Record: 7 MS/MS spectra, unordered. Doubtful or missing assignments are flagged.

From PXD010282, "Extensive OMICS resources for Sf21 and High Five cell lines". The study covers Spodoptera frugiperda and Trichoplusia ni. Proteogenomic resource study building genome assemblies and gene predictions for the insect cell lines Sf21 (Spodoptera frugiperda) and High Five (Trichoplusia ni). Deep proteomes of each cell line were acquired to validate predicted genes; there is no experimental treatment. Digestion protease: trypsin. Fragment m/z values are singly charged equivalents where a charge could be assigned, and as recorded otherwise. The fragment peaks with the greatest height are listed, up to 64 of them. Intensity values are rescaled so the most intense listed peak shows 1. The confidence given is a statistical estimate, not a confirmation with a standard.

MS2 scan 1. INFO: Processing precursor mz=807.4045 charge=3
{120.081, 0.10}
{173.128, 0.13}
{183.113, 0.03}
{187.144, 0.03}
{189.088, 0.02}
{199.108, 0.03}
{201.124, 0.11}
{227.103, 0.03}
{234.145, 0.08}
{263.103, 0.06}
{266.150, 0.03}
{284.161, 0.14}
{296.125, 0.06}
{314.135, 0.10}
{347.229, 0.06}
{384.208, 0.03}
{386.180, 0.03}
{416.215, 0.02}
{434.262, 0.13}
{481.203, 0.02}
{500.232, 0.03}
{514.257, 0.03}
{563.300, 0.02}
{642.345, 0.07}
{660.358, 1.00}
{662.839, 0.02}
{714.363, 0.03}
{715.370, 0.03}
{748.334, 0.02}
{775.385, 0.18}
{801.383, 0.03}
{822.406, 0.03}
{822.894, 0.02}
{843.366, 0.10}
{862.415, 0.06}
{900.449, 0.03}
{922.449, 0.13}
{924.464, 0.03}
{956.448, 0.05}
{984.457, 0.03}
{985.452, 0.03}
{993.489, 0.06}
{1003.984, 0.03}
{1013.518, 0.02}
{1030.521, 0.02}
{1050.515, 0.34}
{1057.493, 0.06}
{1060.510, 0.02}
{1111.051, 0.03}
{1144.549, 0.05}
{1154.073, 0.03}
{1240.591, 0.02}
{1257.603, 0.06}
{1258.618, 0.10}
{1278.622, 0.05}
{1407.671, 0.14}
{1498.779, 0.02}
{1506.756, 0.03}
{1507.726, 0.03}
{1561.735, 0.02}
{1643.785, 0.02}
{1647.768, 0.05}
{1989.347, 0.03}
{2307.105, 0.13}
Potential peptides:
#1 ISTLNTFHVEDLGAFDPESLSK, 0.99
Calculated mass: 2419.1907 Da
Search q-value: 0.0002
Ion assignments:
{120.081, 0.10} (imm F)
{173.128, 0.13} (a2)
{183.113, 0.03} (b2-H2O)
{187.144, 0.03} (n/a)
{189.088, 0.02} (internal ST)
{199.108, 0.03} (internal PE-CO)
{201.124, 0.11} (b2)
{227.103, 0.03} (internal PE)
{234.145, 0.08} (y2)
{263.103, 0.06} (internal FD)
{266.150, 0.03} (n/a)
{284.161, 0.14} (b3-H2O)
{296.125, 0.06} (internal PES-H2O)
{314.135, 0.10} (internal PES)
{347.229, 0.06} (y3)
{384.208, 0.03} (n/a)
{386.180, 0.03} (internal TFH)
{416.215, 0.02} (internal STLN)
{434.262, 0.13} (y4)
{481.203, 0.02} (internal HVED)
{500.232, 0.03} (n/a)
{514.257, 0.03} (n/a)
{563.300, 0.02} (y5)
{642.345, 0.07} (y6-H2O)
{660.358, 1.00} (y6)
{662.839, 0.02} (n/a)
{714.363, 0.03} (b13++)
{715.370, 0.03} (n/a)
{748.334, 0.02} (n/a)
{775.385, 0.18} (y7)
{801.383, 0.03} (n/a)
{822.406, 0.03} (y15++)
{822.894, 0.02} (n/a)
{843.366, 0.10} (n/a)
{862.415, 0.06} (n/a)
{900.449, 0.03} (n/a)
{922.449, 0.13} (y8)
{924.464, 0.03} (n/a)
{956.448, 0.05} (n/a)
{984.457, 0.03} (n/a)
{985.452, 0.03} (b18-NH3++)
{993.489, 0.06} (y9)
{1003.984, 0.03} (n/a)
{1013.518, 0.02} (n/a)
{1030.521, 0.02} (n/a)
{1050.515, 0.34} (y10)
{1057.493, 0.06} (n/a)
{1060.510, 0.02} (n/a)
{1111.051, 0.03} (n/a)
{1144.549, 0.05} (n/a)
{1154.073, 0.03} (y21++)
{1240.591, 0.02} (b11-NH3)
{1257.603, 0.06} (b11)
{1258.618, 0.10} (n/a)
{1278.622, 0.05} (y12)
{1407.671, 0.14} (y13)
{1498.779, 0.02} (b14)
{1506.756, 0.03} (y14)
{1507.726, 0.03} (n/a)
{1561.735, 0.02} (n/a)
{1643.785, 0.02} (y15)
{1647.768, 0.05} (n/a)
{1989.347, 0.03} (n/a)
{2307.105, 0.13} (y21)

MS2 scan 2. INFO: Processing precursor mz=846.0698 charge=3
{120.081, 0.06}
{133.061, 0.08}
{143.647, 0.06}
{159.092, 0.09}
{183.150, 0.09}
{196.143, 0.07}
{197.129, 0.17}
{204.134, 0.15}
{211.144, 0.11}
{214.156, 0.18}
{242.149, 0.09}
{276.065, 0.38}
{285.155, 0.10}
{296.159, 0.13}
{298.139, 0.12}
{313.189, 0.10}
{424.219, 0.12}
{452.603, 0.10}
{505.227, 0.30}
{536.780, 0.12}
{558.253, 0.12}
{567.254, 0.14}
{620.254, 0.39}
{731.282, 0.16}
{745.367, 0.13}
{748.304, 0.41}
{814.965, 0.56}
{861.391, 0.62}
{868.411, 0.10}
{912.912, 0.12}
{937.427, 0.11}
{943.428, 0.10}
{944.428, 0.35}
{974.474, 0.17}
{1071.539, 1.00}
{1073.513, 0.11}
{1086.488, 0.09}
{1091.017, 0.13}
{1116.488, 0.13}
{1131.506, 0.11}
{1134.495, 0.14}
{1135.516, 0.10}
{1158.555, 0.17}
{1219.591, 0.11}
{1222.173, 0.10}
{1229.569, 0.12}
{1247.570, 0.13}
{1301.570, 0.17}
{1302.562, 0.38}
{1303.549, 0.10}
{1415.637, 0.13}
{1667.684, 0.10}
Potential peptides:
#1 QLAEPSHWDSLNSPLIQDEGDGK, 0.90
Calculated mass: 2535.1878 Da
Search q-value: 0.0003
Ion assignments:
{120.081, 0.06} (n/a)
{133.061, 0.08} (n/a)
{143.647, 0.06} (n/a)
{159.092, 0.09} (imm W)
{183.150, 0.09} (internal PL-CO)
{196.143, 0.07} (n/a)
{197.129, 0.17} (n/a)
{204.134, 0.15} (y2)
{211.144, 0.11} (internal PL)
{214.156, 0.18} (a2)
{242.149, 0.09} (b2)
{276.065, 0.38} (n/a)
{285.155, 0.10} (n/a)
{296.159, 0.13} (b3-NH3)
{298.139, 0.12} (internal AEP)
{313.189, 0.10} (b3)
{424.219, 0.12} (b4-H2O)
{452.603, 0.10} (n/a)
{505.227, 0.30} (y5)
{536.780, 0.12} (n/a)
{558.253, 0.12} (n/a)
{567.254, 0.14} (b10-H2O++)
{620.254, 0.39} (y6)
{731.282, 0.16} (y7-NH3)
{745.367, 0.13} (b7-H2O)
{748.304, 0.41} (y7)
{814.965, 0.56} (n/a)
{861.391, 0.62} (y8)
{868.411, 0.10} (n/a)
{912.912, 0.12} (n/a)
{937.427, 0.11} (n/a)
{943.428, 0.10} (n/a)
{944.428, 0.35} (n/a)
{974.474, 0.17} (y9)
{1071.539, 1.00} (y10)
{1073.513, 0.11} (n/a)
{1086.488, 0.09} (n/a)
{1091.017, 0.13} (n/a)
{1116.488, 0.13} (n/a)
{1131.506, 0.11} (n/a)
{1134.495, 0.14} (b10-NH3)
{1135.516, 0.10} (n/a)
{1158.555, 0.17} (y11)
{1219.591, 0.11} (n/a)
{1222.173, 0.10} (n/a)
{1229.569, 0.12} (n/a)
{1247.570, 0.13} (b11-NH3)
{1301.570, 0.17} (n/a)
{1302.562, 0.38} (n/a)
{1303.549, 0.10} (n/a)
{1415.637, 0.13} (n/a)
{1667.684, 0.10} (n/a)

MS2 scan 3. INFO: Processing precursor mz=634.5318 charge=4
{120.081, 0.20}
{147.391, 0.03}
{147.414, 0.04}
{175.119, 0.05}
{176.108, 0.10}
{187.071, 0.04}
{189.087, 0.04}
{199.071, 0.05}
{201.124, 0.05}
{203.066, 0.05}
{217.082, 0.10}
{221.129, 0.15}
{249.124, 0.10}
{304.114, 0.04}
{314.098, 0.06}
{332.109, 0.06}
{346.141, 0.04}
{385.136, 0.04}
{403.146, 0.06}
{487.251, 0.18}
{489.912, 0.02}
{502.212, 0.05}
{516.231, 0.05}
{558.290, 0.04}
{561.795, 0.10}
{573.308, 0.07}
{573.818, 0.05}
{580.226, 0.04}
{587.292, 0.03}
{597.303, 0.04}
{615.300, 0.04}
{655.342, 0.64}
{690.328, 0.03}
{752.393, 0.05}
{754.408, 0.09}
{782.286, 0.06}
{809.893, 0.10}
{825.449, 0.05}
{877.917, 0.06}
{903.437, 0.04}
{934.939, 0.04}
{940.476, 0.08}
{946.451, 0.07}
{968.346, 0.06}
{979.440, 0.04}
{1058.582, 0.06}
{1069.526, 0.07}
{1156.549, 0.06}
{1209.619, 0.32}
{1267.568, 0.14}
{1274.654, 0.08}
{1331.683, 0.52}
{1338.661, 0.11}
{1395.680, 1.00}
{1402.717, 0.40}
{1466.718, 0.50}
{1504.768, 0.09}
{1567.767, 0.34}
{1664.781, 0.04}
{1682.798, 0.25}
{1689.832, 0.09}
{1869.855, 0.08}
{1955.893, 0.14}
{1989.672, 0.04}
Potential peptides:
#1 FTDSESDADTAGESPM[Oxidation]HRPELAR, 0.99
Calculated mass: 2534.0980 Da
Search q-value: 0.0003
Ion assignments:
{120.081, 0.20} (imm F)
{147.391, 0.03} (n/a)
{147.414, 0.04} (n/a)
{175.119, 0.05} (y1)
{176.108, 0.10} (n/a)
{187.071, 0.04} (internal DA)
{189.087, 0.04} (internal TD-CO)
{199.071, 0.05} (internal TD-H2O)
{201.124, 0.05} (n/a)
{203.066, 0.05} (internal DS)
{217.082, 0.10} (internal TD)
{221.129, 0.15} (a2)
{249.124, 0.10} (b2)
{304.114, 0.04} (internal TDS)
{314.098, 0.06} (internal DSE-H2O)
{332.109, 0.06} (internal DSE)
{346.141, 0.04} (b3-H2O)
{385.136, 0.04} (n/a)
{403.146, 0.06} (internal ESDA)
{487.251, 0.18} (n/a)
{489.912, 0.02} (n/a)
{502.212, 0.05} (n/a)
{516.231, 0.05} (n/a)
{558.290, 0.04} (n/a)
{561.795, 0.10} (y9++)
{573.308, 0.07} (n/a)
{573.818, 0.05} (n/a)
{580.226, 0.04} (b5)
{587.292, 0.03} (n/a)
{597.303, 0.04} (n/a)
{615.300, 0.04} (n/a)
{655.342, 0.64} (n/a)
{690.328, 0.03} (n/a)
{752.393, 0.05} (n/a)
{754.408, 0.09} (n/a)
{782.286, 0.06} (b7)
{809.893, 0.10} (n/a)
{825.449, 0.05} (n/a)
{877.917, 0.06} (n/a)
{903.437, 0.04} (n/a)
{934.939, 0.04} (y17++)
{940.476, 0.08} (n/a)
{946.451, 0.07} (n/a)
{968.346, 0.06} (b9)
{979.440, 0.04} (n/a)
{1058.582, 0.06} (y9-CH4SO)
{1069.526, 0.07} (n/a)
{1156.549, 0.06} (n/a)
{1209.619, 0.32} (y10)
{1267.568, 0.14} (n/a)
{1274.654, 0.08} (y11-CH4SO)
{1331.683, 0.52} (y12-CH4SO)
{1338.661, 0.11} (y11)
{1395.680, 1.00} (y12)
{1402.717, 0.40} (y13-CH4SO)
{1466.718, 0.50} (y13)
{1504.768, 0.09} (n/a)
{1567.767, 0.34} (y14)
{1664.781, 0.04} (y15-H2O)
{1682.798, 0.25} (y15)
{1689.832, 0.09} (y16-CH4SO)
{1869.855, 0.08} (n/a)
{1955.893, 0.14} (y18)
{1989.672, 0.04} (n/a)

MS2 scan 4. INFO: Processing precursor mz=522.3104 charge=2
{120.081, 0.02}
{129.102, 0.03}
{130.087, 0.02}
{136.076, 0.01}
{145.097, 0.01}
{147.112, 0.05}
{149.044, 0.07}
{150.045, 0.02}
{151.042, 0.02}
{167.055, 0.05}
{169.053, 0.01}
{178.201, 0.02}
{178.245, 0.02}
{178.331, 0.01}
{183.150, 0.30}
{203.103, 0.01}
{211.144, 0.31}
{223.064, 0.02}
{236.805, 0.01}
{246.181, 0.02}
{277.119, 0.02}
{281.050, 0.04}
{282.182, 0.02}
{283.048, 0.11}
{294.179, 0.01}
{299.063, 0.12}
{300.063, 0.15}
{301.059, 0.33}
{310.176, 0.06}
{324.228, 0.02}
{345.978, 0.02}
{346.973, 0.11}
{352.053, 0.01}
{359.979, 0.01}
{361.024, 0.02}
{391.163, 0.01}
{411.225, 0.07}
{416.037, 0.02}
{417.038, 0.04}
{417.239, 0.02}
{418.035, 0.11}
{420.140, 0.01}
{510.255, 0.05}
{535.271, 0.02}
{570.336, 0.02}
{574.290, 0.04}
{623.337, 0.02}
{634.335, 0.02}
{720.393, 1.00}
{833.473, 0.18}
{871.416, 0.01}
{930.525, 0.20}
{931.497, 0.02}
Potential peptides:
#1 LPLPLAEYK, 0.99
Calculated mass: 1042.6063 Da
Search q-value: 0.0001
Ion assignments:
{120.081, 0.02} (n/a)
{129.102, 0.03} (y1-H2O)
{130.087, 0.02} (y1-NH3)
{136.076, 0.01} (imm Y)
{145.097, 0.01} (n/a)
{147.112, 0.05} (y1)
{149.044, 0.07} (n/a)
{150.045, 0.02} (n/a)
{151.042, 0.02} (n/a)
{167.055, 0.05} (n/a)
{169.053, 0.01} (n/a)
{178.201, 0.02} (n/a)
{178.245, 0.02} (n/a)
{178.331, 0.01} (n/a)
{183.150, 0.30} (a2)
{203.103, 0.01} (n/a)
{211.144, 0.31} (b2)
{223.064, 0.02} (n/a)
{236.805, 0.01} (n/a)
{246.181, 0.02} (n/a)
{277.119, 0.02} (n/a)
{281.050, 0.04} (n/a)
{282.182, 0.02} (internal PLA)
{283.048, 0.11} (n/a)
{294.179, 0.01} (n/a)
{299.063, 0.12} (n/a)
{300.063, 0.15} (n/a)
{301.059, 0.33} (n/a)
{310.176, 0.06} (y2)
{324.228, 0.02} (b3)
{345.978, 0.02} (n/a)
{346.973, 0.11} (n/a)
{352.053, 0.01} (n/a)
{359.979, 0.01} (n/a)
{361.024, 0.02} (n/a)
{391.163, 0.01} (n/a)
{411.225, 0.07} (internal PLAE)
{416.037, 0.02} (n/a)
{417.038, 0.04} (n/a)
{417.239, 0.02} (y7++)
{418.035, 0.11} (n/a)
{420.140, 0.01} (n/a)
{510.255, 0.05} (y4)
{535.271, 0.02} (n/a)
{570.336, 0.02} (n/a)
{574.290, 0.04} (internal PLAEY)
{623.337, 0.02} (y5)
{634.335, 0.02} (n/a)
{720.393, 1.00} (y6)
{833.473, 0.18} (y7)
{871.416, 0.01} (n/a)
{930.525, 0.20} (y8)
{931.497, 0.02} (n/a)

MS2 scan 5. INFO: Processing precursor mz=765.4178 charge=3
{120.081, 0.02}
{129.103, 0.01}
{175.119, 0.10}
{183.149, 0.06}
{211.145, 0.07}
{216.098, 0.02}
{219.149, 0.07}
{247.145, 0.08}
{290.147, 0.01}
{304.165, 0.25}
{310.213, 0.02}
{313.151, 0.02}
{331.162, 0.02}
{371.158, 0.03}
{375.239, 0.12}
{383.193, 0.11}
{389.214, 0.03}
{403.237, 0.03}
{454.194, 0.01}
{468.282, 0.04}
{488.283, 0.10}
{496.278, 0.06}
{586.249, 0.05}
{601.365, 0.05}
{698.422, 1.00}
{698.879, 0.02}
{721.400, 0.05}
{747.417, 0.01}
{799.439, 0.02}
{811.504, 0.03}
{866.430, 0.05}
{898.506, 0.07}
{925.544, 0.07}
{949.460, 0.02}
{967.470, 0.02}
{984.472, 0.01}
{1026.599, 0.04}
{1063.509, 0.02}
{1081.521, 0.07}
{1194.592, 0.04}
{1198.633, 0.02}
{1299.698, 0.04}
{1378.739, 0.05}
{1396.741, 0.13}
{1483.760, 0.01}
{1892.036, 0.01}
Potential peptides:
#1 VFGVPLGDLPTGDTNIPIVVDR, 0.99
Calculated mass: 2293.2318 Da
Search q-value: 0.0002
Ion assignments:
{120.081, 0.02} (imm F)
{129.103, 0.01} (n/a)
{175.119, 0.10} (y1)
{183.149, 0.06} (internal PL-CO)
{211.145, 0.07} (internal PL)
{216.098, 0.02} (internal TN)
{219.149, 0.07} (a2)
{247.145, 0.08} (b2)
{290.147, 0.01} (y2)
{304.165, 0.25} (b3)
{310.213, 0.02} (internal VPL)
{313.151, 0.02} (n/a)
{331.162, 0.02} (n/a)
{371.158, 0.03} (internal PTGD)
{375.239, 0.12} (a4)
{383.193, 0.11} (internal PLGD)
{389.214, 0.03} (y3)
{403.237, 0.03} (b4)
{454.194, 0.01} (n/a)
{468.282, 0.04} (n/a)
{488.283, 0.10} (y4)
{496.278, 0.06} (internal PLGDL)
{586.249, 0.05} (internal PTGDTN)
{601.365, 0.05} (y5)
{698.422, 1.00} (y6)
{698.879, 0.02} (y13++)
{721.400, 0.05} (n/a)
{747.417, 0.01} (n/a)
{799.439, 0.02} (n/a)
{811.504, 0.03} (y7)
{866.430, 0.05} (n/a)
{898.506, 0.07} (b9)
{925.544, 0.07} (y8)
{949.460, 0.02} (n/a)
{967.470, 0.02} (n/a)
{984.472, 0.01} (n/a)
{1026.599, 0.04} (y9)
{1063.509, 0.02} (n/a)
{1081.521, 0.07} (n/a)
{1194.592, 0.04} (n/a)
{1198.633, 0.02} (y11)
{1299.698, 0.04} (y12)
{1378.739, 0.05} (y13-H2O)
{1396.741, 0.13} (y13)
{1483.760, 0.01} (b15)
{1892.036, 0.01} (y18)

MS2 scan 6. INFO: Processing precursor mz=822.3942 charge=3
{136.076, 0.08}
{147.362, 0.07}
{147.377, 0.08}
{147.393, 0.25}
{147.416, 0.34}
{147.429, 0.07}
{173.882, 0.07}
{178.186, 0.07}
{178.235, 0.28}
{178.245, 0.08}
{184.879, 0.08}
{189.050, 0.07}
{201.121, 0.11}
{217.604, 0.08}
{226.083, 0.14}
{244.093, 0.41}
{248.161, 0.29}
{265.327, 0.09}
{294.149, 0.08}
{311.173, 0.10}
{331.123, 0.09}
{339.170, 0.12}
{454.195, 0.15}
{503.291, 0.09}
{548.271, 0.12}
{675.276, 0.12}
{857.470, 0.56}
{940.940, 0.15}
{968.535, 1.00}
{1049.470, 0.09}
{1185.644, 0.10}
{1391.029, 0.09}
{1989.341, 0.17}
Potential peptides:
#1 ENIDISNESYDAEKPVIANDTK, 0.90
Calculated mass: 2464.1605 Da
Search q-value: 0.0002
Ion assignments:
{136.076, 0.08} (imm Y)
{147.362, 0.07} (n/a)
{147.377, 0.08} (n/a)
{147.393, 0.25} (n/a)
{147.416, 0.34} (n/a)
{147.429, 0.07} (n/a)
{173.882, 0.07} (n/a)
{178.186, 0.07} (n/a)
{178.235, 0.28} (n/a)
{178.245, 0.08} (n/a)
{184.879, 0.08} (n/a)
{189.050, 0.07} (n/a)
{201.121, 0.11} (internal IS)
{217.604, 0.08} (n/a)
{226.083, 0.14} (b2-H2O)
{244.093, 0.41} (b2)
{248.161, 0.29} (y2)
{265.327, 0.09} (n/a)
{294.149, 0.08} (n/a)
{311.173, 0.10} (n/a)
{331.123, 0.09} (internal SNE)
{339.170, 0.12} (b3-H2O)
{454.195, 0.15} (b4-H2O)
{503.291, 0.09} (n/a)
{548.271, 0.12} (y5)
{675.276, 0.12} (n/a)
{857.470, 0.56} (y8)
{940.940, 0.15} (y17++)
{968.535, 1.00} (y9-NH3)
{1049.470, 0.09} (n/a)
{1185.644, 0.10} (y11)
{1391.029, 0.09} (n/a)
{1989.341, 0.17} (n/a)

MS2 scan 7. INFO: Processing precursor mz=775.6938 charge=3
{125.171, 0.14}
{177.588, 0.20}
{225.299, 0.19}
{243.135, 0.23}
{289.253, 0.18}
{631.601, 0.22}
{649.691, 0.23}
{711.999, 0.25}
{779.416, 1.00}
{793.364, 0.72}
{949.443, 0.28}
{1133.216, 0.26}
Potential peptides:
#1 ELLDESSQQSATSGVSTASDQGK, 0.60
#2 other, 0.40
Ion assignments:
{125.171, 0.14} (n/a)
{177.588, 0.20} (n/a)
{225.299, 0.19} (n/a)
{243.135, 0.23} (b2)
{289.253, 0.18} (n/a)
{631.601, 0.22} (n/a)
{649.691, 0.23} (n/a)
{711.999, 0.25} (n/a)
{779.416, 1.00} (n/a)
{793.364, 0.72} (y8)
{949.443, 0.28} (y10)
{1133.216, 0.26} (n/a)